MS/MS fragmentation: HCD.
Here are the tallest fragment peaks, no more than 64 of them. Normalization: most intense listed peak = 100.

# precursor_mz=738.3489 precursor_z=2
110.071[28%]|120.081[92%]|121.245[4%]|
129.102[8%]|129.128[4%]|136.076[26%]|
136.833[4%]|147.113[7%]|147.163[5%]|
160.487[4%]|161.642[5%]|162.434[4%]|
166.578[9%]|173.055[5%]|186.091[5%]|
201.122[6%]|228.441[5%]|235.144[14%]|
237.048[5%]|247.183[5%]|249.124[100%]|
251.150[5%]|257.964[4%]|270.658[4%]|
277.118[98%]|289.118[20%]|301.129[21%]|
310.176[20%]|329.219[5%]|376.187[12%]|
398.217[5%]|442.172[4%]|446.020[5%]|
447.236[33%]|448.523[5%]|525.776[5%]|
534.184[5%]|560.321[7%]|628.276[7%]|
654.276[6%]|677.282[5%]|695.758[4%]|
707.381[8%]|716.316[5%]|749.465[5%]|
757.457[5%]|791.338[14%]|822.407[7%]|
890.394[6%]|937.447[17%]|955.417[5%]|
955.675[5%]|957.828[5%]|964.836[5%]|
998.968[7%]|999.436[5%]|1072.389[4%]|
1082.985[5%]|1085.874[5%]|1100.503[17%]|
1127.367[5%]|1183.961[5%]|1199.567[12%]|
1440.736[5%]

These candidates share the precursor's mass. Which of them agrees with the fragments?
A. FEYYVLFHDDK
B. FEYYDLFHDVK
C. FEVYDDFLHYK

C (FEVYDDFLHYK).

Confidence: 99%
Assigned peaks:
Imm-H: 110.071
Imm-F: 120.081
y1-H2O: 129.102
Imm-Y: 136.076
y1: 147.113
a2: 249.124
LH internal: 251.150
b2: 277.118
HY internal: 301.129
y2: 310.176
b3: 376.187
FLH internal: 398.217
y3: 447.236
y4: 560.321
b5: 654.276
y5: 707.381
y6: 822.407
y7: 937.447
y8: 1100.503
y9: 1199.567